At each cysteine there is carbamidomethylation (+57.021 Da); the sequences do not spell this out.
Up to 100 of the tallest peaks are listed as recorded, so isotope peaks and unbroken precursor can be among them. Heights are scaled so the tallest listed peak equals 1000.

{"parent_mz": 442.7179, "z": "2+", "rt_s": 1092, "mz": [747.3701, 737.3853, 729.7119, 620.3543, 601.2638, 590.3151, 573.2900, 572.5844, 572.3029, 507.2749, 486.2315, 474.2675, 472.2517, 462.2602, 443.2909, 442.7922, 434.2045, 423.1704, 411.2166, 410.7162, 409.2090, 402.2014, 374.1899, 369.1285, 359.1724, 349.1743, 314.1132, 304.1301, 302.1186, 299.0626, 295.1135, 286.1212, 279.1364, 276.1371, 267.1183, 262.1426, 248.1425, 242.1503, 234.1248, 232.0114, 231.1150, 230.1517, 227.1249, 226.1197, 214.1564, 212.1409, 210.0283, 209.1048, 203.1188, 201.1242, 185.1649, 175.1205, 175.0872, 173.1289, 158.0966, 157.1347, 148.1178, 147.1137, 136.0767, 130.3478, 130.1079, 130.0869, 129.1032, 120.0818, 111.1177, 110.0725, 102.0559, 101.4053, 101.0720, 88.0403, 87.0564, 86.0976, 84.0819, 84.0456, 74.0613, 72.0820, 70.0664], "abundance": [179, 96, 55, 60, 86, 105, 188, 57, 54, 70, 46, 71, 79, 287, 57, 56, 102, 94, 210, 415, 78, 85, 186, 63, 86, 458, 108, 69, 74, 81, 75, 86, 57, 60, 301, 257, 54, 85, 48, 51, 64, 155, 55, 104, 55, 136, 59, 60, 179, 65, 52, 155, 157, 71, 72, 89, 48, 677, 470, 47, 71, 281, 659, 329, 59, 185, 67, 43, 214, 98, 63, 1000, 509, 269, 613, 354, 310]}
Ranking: {"M(ox)FQISDK": 0.99}
PTMs: oxidation on M1
Elemental formula: C38H61N9O13S
Calculated mass: 883.4110 Da
Share of listed intensity explained: 55%
Backbone bonds with an ion: 6 of 6
Protein match: Nucleoprotein (NP, A0A6G9JWQ2)
Species: Influenza B
Matched peaks: 84.0456 immonium Q-NH3 | 84.0819 immonium K-NH3 | 86.0976 immonium L/I | 88.0403 immonium D | 101.0720 immonium Q | 120.0818 immonium F | 129.1032 y1-H2O | 130.0869 y1-NH3 | 130.1079 y1-H2O M+1 | 147.1137 y1 | 148.1178 y1 M+1 | 231.1150 b2-CH4SO | 262.1426 y2 | 267.1183 a2 | 295.1135 b2 | 349.1743 y3 | 359.1724 b3-CH4SO | 410.7162 precursor-CH4SO 2+ | 411.2166 precursor-CH4SO 2+ M+1 | 423.1704 b3 | 434.2045 precursor-NH3 2+ | 462.2602 y4 | 572.3029 y5-H2O | 573.2900 y5-NH3 | 590.3151 y5 | 737.3853 y6

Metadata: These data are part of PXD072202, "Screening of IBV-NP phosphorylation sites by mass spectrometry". Organisms in this study: Influenza B virus and Influenza B virus (B/Yamanashi/61/2008). Experimental condition: strain: B/Yamanashi/61/2008; extract: in-gel tryptic digest. Proteolysis was carried out with trypsin. MS instrument: Q Exactive.